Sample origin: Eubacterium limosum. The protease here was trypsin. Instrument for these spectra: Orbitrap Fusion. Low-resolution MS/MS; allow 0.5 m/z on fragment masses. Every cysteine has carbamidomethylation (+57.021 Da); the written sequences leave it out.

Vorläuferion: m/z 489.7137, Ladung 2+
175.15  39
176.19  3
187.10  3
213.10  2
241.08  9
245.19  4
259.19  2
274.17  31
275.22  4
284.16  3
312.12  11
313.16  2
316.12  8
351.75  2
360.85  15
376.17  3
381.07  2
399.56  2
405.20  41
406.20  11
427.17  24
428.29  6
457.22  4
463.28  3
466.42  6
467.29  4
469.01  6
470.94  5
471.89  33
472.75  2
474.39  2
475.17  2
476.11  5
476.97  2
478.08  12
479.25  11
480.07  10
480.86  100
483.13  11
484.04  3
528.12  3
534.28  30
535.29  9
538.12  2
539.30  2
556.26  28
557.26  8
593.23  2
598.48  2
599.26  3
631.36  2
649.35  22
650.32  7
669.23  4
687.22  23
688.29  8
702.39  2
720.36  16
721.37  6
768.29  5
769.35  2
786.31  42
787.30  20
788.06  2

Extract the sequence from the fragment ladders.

The precursor at m/z 489.7137, charge 2+, has a neutral mass of 977.413 Da.

Stepping through the y ions from the C-terminus, beginning from water plus a proton (19.018):
y1 175.15: +156.13 = R
y2 274.17: +99.02 = V
y3 405.20: +131.03 = M
y4 534.28: +129.08 = E
y5 649.35: +115.07 = D
y6 720.36: +71.01 = A
MH+ exceeds the last y ion by 258.06, corresponding to perhaps E + E

So far the sequence reads [258.06 Da]ADEMVR, with masses in place of the unread parts.

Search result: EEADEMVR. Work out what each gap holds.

EE accounts for the 258.06 gap (calc. 258.085).
The whole peptide comes to 977.412 Da, against 977.413 measured.

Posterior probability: 0.99
Peak assignments:
  480.86 precursor-H2O^2
  786.31 b7-H2O
  405.20 y3
  175.15 y1
  274.17 y2
  534.28 y4
  556.26 b5-H2O
  427.17 b4-H2O
  687.22 b6-H2O
  649.35 y5
  787.30 b7-H2O+i
  720.36 y6
  360.85 y6^2
  312.12 b3-H2O
  406.20 y3+i
  535.29 y4+i
  241.08 b2-H2O
  688.29 b6-H2O+i
  557.26 b5-H2O+i
  650.32 y5+i
  721.37 y6+i
  428.29 b4-H2O+i
  259.19 b2
  631.36 y5-H2O
  702.39 y6-H2O